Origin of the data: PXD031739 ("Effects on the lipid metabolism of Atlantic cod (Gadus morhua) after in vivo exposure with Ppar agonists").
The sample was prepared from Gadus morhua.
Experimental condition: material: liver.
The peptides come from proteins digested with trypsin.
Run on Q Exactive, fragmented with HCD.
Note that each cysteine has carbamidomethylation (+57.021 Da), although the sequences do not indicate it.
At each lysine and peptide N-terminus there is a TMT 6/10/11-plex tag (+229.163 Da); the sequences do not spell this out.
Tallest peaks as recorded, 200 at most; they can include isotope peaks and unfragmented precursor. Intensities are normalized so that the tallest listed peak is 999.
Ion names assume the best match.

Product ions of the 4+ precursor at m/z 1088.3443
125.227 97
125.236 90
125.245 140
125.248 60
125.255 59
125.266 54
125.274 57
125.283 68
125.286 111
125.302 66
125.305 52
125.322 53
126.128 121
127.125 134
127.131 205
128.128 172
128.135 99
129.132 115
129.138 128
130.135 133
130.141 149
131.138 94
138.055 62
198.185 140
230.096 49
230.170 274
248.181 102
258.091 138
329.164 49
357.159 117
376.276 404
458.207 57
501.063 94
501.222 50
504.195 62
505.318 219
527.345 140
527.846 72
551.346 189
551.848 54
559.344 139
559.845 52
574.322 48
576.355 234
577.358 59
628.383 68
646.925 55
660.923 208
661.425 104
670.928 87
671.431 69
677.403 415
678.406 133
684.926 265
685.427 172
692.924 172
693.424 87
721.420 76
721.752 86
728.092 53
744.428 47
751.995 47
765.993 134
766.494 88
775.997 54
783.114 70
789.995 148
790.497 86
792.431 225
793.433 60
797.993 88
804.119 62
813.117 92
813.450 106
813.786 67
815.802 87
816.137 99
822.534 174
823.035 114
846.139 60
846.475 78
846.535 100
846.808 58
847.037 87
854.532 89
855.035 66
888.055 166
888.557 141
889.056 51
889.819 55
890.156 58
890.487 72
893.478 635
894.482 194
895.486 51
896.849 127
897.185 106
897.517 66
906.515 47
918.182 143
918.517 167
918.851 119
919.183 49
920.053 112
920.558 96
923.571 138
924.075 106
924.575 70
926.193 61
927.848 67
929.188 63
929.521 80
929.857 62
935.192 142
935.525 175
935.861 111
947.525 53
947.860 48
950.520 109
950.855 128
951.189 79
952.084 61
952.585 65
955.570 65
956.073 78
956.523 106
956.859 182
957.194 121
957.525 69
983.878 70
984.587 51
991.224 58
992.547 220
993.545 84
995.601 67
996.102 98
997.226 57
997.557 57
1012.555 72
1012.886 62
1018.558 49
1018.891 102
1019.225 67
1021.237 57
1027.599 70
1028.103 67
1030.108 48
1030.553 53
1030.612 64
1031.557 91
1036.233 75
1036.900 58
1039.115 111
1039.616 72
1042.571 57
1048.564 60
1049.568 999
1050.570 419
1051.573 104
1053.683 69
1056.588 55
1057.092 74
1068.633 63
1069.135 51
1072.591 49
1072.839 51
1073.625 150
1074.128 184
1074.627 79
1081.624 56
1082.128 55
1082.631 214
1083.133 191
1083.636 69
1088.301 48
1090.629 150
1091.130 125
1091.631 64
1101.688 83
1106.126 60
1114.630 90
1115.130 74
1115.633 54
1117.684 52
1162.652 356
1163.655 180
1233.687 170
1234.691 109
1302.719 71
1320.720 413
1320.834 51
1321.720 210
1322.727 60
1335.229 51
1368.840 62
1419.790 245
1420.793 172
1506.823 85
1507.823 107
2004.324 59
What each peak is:
376.276  y1 +K
505.318  y2 +E
576.355  y3 +A
677.403  y4 +T
792.431  y5 +D
893.478  y6 +T
992.547  y7 +V
1049.568  y8 +G
1162.652  y9 +I
1233.687  y10 +A
1320.720  y11 +S
1419.790  y12 +V
1506.823  y13 +S
574.322  b3 +MNV
744.428  b5 +AV
1101.688  b6 +K
551.346  b6(2+)
628.383  b8(2+) +PG
1368.840  b9 +L
684.926  b9(2+)
789.995  b11(2+) +PI
846.535  b12(2+) +L
920.053  b13(2+) +M[Oxidation]
955.570  b14(2+) +A
1027.599  b16(2+) +GS
1114.630  b18(2+) +SS
1031.557  y8-18
1302.719  y11-18
1106.126  b18-17(2+)
230.096  PC-28 internal
258.091  PC internal
357.159  PCV internal
504.195  PCVM[Oxidation] internal
230.170  whole tag
126.128  reporter
127.125  reporter
127.131  reporter
128.128  reporter
128.135  reporter
129.132  reporter
129.138  reporter
130.135  reporter
130.141  reporter
131.138  reporter
551.848  b6(2+) M+1
577.358  y3 M+1
678.406  y4 M+1
685.427  b9(2+) M+1
790.497  b11(2+) M+1
793.433  y5 M+1
847.037  b12(2+) M+1
894.482  y6 M+1
895.486  y6 M+2
920.558  b13(2+) M+1
956.073  b14(2+) M+1
993.545  y7 M+1
1028.103  b16(2+) M+1
1050.570  y8 M+1
1051.573  y8 M+2
1115.130  b18(2+) M+1
1115.633  b18(2+) M+2
1163.655  y9 M+1
1234.691  y10 M+1
1321.720  y11 M+1
1322.727  y11 M+2
1420.793  y12 M+1
1507.823  y13 M+1
Matches:
#1 MNVAVKPGLPILM[Oxidation]AGSSSPCVM[Oxidation]LSVSAIGVTDTAEK | 98%
Modifications: oxidation on M13 and oxidation on M22
Molecular formula: C180[13C]12H328N43[15N]3O58S4
Explained intensity: 49%
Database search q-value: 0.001
Source protein: D-dopachrome decarboxylase (ddt, A0A8C4ZP67)
Protein positions: 38-73
Residues the ladder does not order: M1-V3, A4-V5, P7-G8, P10-I11, G15-S16, P19-L23